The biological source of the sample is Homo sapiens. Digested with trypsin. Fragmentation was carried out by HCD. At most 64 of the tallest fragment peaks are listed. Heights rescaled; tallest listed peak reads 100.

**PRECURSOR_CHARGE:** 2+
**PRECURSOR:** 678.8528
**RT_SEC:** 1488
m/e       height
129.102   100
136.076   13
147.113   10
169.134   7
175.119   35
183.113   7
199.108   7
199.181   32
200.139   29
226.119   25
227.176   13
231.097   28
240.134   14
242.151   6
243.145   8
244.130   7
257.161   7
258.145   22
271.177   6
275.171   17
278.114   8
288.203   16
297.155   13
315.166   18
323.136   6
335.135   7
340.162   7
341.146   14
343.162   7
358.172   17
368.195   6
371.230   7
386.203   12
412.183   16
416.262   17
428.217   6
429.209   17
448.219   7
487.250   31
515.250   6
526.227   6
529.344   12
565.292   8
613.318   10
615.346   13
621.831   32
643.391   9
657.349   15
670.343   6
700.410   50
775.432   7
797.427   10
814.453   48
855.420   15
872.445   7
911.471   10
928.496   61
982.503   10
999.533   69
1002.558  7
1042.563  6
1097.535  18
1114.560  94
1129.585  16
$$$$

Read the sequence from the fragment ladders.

The neutral mass calculated from the precursor m/z 678.8528 and charge 2+ is 1355.691 Da.

y fragments, read from the C-terminus, starting with one water and one proton (19.018):
y1 175.119: +156.101 = R
y2 288.203: +113.084 = L/I
y3 416.262: +128.059 = Q
y4 529.344: +113.082 = L/I
y5 643.391: +114.047 = N
y6 700.410: +57.019 = G
y7 814.453: +114.043 = N
y8 928.496: +114.043 = N
y9 999.533: +71.037 = A
y10 1114.560: +115.027 = D
Last y -> MH+ (whole peptide): 242.14 = a gap that may be E + L/I, or K + N (this step gives no order)

b series, reading in from the N-terminus, initial value a proton (1.007):
b2 243.145: +242.138 = a gap that may be E + L/I, or K + N (this step gives no order)
b3 358.172: +115.027 = D
b4 429.209: +71.037 = A

Result: [gap 242.138]DANNGNLQLR, incomplete where a mass is shown. Mass does not tell L from I, so L stands for either.

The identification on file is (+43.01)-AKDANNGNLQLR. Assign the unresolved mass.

(+43.01)-AK accounts for the 242.138 gap (calc. 242.138).
Calculated mass 1355.691 Da; observed 1355.691 Da.

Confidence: 99%
Annotated peaks:
  175.119 y1
  288.203 y2
  416.262 y3
  529.344 y4
  643.391 y5
  700.410 y6
  814.453 y7
  928.496 y8
  999.533 y9
  1114.560 y10
  621.831 y11(2+)
  243.145 b2
  358.172 b3
  429.209 b4
  271.177 y2-17
  797.427 y7-17
  911.471 y8-17
  982.503 y9-17
  1097.535 y10-17
  613.318 y11-17(2+)
  226.119 b2-17
  340.162 b3-18
  341.146 b3-17
  412.183 b4-17
  526.227 b5-17
  670.343 precursor-17(2+)
  242.151 int(LQ)
  244.130 int(KD)
  315.166 int(KDA)